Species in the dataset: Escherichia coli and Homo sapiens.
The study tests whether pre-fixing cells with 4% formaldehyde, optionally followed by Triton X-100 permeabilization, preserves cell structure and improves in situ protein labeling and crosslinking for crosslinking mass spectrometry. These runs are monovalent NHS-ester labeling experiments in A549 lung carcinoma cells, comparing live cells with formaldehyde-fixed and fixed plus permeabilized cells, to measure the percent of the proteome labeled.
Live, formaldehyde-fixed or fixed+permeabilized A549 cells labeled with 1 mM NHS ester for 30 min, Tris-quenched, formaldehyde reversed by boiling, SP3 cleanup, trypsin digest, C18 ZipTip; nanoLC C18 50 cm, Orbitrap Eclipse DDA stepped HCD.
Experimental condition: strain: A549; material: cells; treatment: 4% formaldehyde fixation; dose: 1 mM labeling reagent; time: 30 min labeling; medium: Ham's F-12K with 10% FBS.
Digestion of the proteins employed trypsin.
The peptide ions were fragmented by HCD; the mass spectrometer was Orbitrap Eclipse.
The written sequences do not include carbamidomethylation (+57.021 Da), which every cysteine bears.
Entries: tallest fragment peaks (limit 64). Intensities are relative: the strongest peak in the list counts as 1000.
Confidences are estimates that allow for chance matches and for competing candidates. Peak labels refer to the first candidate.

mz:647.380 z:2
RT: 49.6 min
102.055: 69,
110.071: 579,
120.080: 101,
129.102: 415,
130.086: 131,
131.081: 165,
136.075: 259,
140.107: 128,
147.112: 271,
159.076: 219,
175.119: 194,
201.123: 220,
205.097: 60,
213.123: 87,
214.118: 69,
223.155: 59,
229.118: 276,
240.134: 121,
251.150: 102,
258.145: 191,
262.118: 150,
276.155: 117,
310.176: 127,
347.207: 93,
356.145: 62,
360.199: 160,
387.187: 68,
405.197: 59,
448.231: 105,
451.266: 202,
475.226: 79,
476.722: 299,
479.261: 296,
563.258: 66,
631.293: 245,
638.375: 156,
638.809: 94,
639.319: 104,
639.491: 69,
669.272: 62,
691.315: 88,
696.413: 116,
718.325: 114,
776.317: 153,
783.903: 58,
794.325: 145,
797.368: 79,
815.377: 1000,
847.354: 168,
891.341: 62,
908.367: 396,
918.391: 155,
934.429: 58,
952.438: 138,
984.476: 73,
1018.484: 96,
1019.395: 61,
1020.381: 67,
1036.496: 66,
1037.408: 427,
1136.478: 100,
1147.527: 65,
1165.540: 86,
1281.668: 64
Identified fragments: no ion series assigned
Shortlist: not identified
Measured neutral mass: 1292.745 Da